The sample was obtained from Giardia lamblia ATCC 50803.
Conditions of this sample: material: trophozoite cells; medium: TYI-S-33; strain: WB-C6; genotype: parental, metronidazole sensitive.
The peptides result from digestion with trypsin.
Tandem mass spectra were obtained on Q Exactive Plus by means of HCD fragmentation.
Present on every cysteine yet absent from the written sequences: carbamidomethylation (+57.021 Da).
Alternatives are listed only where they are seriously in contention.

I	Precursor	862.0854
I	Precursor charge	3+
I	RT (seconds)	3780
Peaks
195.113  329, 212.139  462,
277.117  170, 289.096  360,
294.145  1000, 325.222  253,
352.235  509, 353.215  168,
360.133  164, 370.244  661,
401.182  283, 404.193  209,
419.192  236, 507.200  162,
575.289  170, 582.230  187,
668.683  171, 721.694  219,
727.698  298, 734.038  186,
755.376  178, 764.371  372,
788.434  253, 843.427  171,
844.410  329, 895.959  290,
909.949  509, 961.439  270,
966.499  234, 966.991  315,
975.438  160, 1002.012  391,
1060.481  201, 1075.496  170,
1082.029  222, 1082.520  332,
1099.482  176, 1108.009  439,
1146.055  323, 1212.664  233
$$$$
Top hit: KIQPGYTPVIDCHTAHIACQFQ (0.90)
Elemental formula: C114H174N32O33S2 | Calculated mass: 2583.2362 Da | Error: -0.7 ppm | Intensity explained: 59% | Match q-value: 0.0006 | Order not fixed by the main ion series: K1-Q3, P4-T7, P8-D11, C12-H13, T14-H16, F21-Q22
Annotated peaks: 294.145 (y2), 582.230 (y4), 1075.496 (y9), 1108.009 (y19^2), 370.244 (b3), 788.434 (b7), 1212.664 (b11), 755.376 (b13^2), 909.949 (b16^2), 966.499 (b17^2), 1002.012 (b18^2), 1082.029 (b19^2), 1146.055 (b20^2), 277.117 (y2-NH3), 404.193 (y3-H2O), 1099.482 (y19-NH3^2), 352.235 (b3-H2O), 353.215 (b3-NH3), 289.096 (internal CQ), 360.133 (internal ACQ), 419.192 (internal PGYT), 507.200 (internal ACQF)